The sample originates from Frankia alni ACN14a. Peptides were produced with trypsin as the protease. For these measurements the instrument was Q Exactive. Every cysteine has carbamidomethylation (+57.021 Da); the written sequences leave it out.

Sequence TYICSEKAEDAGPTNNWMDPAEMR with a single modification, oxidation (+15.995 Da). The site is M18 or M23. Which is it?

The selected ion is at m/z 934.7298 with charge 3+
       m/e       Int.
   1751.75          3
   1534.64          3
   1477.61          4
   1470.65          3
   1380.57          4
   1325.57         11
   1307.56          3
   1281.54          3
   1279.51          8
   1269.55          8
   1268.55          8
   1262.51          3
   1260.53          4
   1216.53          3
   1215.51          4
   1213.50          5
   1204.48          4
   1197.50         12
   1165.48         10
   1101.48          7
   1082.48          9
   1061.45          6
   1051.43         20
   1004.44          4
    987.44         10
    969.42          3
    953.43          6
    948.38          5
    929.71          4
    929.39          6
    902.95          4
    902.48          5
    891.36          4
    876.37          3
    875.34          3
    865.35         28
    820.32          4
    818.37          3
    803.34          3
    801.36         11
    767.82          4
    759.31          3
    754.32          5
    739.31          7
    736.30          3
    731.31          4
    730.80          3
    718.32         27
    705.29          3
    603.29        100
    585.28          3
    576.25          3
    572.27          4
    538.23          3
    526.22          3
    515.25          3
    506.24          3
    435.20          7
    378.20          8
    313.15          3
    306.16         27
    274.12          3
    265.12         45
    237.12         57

Compatible with y2 at 306.16, y5 at 603.29 and y6 at 718.32: M18. Not compatible: M23. The answer is M18, corresponding to TYICSEKAEDAGPTNNWM[+15.9949]DPAEMR.

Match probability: 99%
Annotated peaks:
603.29  y5
237.12  a2
265.12  b2
865.35  y7
306.16  y2
718.32  y6
1051.43  y8
1197.50  b10
1325.57  b12
801.36  y7-CH4SO
987.44  y8-CH4SO
1165.48  y9
1082.48  b9
378.20  b3
1269.55  y22²⁺
1279.51  y10
1268.55  b11
739.31  y12²⁺
435.20  y3
1101.48  y9-CH4SO
953.43  b8
1215.51  y10-CH4SO
767.82  y13²⁺
1260.53  y22-H2O²⁺
1477.61  y12
1380.57  y11
1204.48  y21-NH3²⁺
759.31  y13-NH3²⁺
730.80  y12-NH3²⁺
538.23  b4
526.22  y8²⁺
274.12  internal IC
803.34  y14²⁺
313.15  internal PTN
1534.64  y13
585.28  y5-H2O
969.42  b17²⁺
1307.56  b12-H2O
736.30  b6-H2O
1751.75  b16
1470.65  y13-CH4SO
506.24  y4